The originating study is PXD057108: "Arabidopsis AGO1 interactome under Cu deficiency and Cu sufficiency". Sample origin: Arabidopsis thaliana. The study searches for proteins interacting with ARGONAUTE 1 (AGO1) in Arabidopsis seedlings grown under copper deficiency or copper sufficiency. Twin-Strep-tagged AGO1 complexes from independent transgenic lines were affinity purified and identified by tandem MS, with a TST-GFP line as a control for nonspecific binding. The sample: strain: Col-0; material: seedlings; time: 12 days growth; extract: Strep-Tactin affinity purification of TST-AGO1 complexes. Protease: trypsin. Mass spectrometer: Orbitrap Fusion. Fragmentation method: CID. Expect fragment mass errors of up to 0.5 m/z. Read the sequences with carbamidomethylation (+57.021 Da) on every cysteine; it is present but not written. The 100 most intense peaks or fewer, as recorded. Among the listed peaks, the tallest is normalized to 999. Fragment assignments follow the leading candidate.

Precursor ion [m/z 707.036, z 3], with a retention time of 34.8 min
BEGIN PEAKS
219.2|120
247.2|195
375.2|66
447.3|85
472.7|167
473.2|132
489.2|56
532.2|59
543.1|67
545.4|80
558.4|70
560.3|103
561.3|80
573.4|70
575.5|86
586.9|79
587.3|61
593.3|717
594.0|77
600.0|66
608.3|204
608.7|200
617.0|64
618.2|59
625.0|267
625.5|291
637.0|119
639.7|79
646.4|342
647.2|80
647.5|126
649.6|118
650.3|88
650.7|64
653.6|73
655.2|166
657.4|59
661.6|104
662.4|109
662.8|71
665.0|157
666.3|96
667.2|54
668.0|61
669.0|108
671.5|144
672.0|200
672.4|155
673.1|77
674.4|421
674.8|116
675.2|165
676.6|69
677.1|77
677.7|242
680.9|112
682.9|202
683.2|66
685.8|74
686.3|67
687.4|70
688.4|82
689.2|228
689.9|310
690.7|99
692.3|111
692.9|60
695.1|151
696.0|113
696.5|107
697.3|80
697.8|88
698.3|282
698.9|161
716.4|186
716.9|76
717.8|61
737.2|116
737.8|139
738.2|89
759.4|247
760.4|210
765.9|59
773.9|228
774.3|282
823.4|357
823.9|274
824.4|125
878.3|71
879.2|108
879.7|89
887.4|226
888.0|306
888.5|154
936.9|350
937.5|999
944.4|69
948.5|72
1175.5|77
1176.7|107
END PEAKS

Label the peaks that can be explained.
y6 (646.4); y7 +I (759.4); y9 +GK (944.4); y9^2+ (472.7); y11^2+ +RD (608.7); y12^2+ +D (666.3); y13^2+ +T (716.4); y14^2+ +D (773.9); y15^2+ +V (823.4); y17^2+ +VQ (936.9); y18^3+ +F (674.4); b2 +VF (247.2); b5 +VQV (573.4); b6 +D (688.4); b10 (1175.5); b11^2+ +G (617.0); b12^2+ +K (680.9); b13^2+ +I (737.8); b12-18^2+ (672.0); a2 (219.2); y5 or a5 (545.4); y8 or y16^2+ (887.4); y6 M+1 (647.2)

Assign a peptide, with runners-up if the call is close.
VFVQVDTDRDGKITGNQAR
Estimated confidence: 0.99

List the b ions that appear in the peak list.
b2, b5, b6, b10, b11, b12 and b13.

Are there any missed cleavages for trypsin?
2: after R9 and K12.